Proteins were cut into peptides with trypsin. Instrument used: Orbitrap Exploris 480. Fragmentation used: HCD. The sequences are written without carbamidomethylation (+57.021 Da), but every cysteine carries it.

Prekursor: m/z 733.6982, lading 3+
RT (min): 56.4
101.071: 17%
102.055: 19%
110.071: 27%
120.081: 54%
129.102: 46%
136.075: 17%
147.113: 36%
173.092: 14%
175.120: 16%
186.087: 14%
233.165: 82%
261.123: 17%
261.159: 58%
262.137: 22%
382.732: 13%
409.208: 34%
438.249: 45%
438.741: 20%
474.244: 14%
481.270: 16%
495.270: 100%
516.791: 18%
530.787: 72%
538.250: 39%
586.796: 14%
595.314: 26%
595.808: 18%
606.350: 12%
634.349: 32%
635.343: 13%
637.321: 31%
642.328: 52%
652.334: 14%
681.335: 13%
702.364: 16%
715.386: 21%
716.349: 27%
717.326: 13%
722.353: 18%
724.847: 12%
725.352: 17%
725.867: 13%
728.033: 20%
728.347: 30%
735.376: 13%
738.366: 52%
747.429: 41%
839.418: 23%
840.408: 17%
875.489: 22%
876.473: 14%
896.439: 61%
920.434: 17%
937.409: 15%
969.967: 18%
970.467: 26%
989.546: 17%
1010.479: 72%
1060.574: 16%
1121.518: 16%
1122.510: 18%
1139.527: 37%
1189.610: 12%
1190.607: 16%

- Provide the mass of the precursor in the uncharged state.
  Subtract 1.00728 from the m/z and multiply the result by 3: 2198.073 Da.

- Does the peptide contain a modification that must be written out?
  Nope.

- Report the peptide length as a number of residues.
  A total of 19 residues.

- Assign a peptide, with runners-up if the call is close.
  #1 LFVHHIQNAENGTTVEFDK	secure, 99%

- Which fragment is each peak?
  {"y1": 147.113, "y2": 262.137, "y3": 409.208, "y4": 538.250, "y5": 637.321, "y6": 738.366, "y7": 839.418, "y8": 896.439, "y9": 1010.479, "y10": 1139.527, "y16(2+)": 920.434, "y17(2+)": 969.967, "b2": 261.159, "b5": 634.349, "b6": 747.429, "b7": 875.489, "b7(2+)": 438.249, "b8": 989.546, "b8(2+)": 495.270, "b9": 1060.574, "b9(2+)": 530.787, "b10": 1189.610, "b10(2+)": 595.314, "b11(2+)": 652.334, "y1-H2O": 129.102, "y10-H2O": 1121.518, "y10-NH3": 1122.510, "b10-NH3(2+)": 586.796, "b13-H2O(2+)": 722.353, "a2": 233.165, "a5": 606.350, "precursor-NH3(3+)": 728.033, "internal NA": 186.087, "immonium Q": 101.071, "immonium E": 102.055, "immonium H": 110.071, "immonium F": 120.081, "y17(2+)+i": 970.467, "b10+i": 1190.607}

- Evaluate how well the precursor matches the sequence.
  The calculated value is m/z 733.6992, and the resulting error is -1.3 ppm.

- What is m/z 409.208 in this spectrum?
  Ion: y3. m/z: 409.208. Corresponds to the last 3 residues (FDK), charge 1+.

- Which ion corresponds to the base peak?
  Peak m/z 495.270 -> b8(2+): the first 8 residues (LFVHHIQN), charge 2+.

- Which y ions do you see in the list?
  y1, y2, y3, y4, y5, y6, y7, y8, y9, y10, y16 and y17.